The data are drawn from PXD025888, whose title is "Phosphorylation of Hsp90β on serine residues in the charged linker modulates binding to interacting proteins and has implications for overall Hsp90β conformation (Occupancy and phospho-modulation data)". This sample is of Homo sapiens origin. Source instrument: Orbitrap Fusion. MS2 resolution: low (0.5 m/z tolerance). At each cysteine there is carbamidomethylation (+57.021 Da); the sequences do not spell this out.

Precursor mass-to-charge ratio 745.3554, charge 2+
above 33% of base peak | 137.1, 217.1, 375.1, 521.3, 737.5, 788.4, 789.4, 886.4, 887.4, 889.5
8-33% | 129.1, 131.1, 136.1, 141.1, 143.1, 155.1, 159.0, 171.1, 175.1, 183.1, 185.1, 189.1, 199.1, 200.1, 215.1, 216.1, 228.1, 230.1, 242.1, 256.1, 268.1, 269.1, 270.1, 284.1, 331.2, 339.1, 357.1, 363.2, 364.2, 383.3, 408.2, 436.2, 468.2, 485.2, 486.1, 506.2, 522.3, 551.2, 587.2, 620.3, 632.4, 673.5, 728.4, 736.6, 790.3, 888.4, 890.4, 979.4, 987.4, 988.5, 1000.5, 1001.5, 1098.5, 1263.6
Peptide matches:
  GTDTQTPAVLS(+79.97)PSK(+8.01) (98%)
PTMs: phosphorylation on S11 and a heavy SILAC label on K14
Calculated monoisotopic mass: 1488.6953 Da
Error: +0.7 ppm
From protein: 28S rRNA (cytosine(4447)-C(5))-methyltransferase (NOP2, P46087)
Organism: Homo sapiens
Observed mass: 1488.696 Da
Order taken from the database: G1-T2, D3-T4, A8-L10
Marked peaks:
155.1  y1
242.1  y2
339.1  y3
506.2  y4
789.4  y7
886.4  y8
987.4  y9
159.0  b2
375.1  b4
137.1  y1-H2O
408.2  y4-H3PO4
521.3  y5-H3PO4
620.3  y6-H3PO4
788.4  y8-H3PO4
889.5  y9-H3PO4
1098.5  y10-NH3
141.1  b2-H2O
256.1  b3-H2O
357.1  b4-H2O
485.2  b5-H2O
486.1  b5-NH3
587.2  b6-NH3
131.1  a2
522.3  y5-H3PO4+i
790.3  y7+i
887.4  y8+i
890.4  y9-H3PO4+i
988.5  y9+i